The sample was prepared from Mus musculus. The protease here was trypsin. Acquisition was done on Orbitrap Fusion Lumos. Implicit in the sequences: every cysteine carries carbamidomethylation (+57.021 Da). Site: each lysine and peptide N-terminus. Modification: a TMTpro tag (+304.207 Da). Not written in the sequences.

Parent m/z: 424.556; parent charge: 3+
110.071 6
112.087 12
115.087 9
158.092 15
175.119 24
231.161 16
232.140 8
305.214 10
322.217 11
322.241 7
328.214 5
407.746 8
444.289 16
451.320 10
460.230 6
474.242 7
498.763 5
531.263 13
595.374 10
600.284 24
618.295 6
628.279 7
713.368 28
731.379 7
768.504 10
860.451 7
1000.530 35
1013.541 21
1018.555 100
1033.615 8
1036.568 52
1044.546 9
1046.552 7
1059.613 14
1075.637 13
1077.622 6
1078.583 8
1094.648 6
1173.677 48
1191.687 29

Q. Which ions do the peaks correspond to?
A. 175.119 (y1 +R); 232.140 (y2 +G); 474.242 (y4 +NQ); 531.263 (y5 +G); 231.161 (b1^2 +R); 158.092 (y1-NH3); 600.284 (y6-H3PO4); 713.368 (y7-H3PO4); 322.217 (b3-H3PO4^2); 407.746 (b5-H3PO4^2); 112.087 (Imm-R-NH3); 305.214 (cleaved tag)

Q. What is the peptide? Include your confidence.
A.
1. RLS[+79.9663]GNQGR 0.99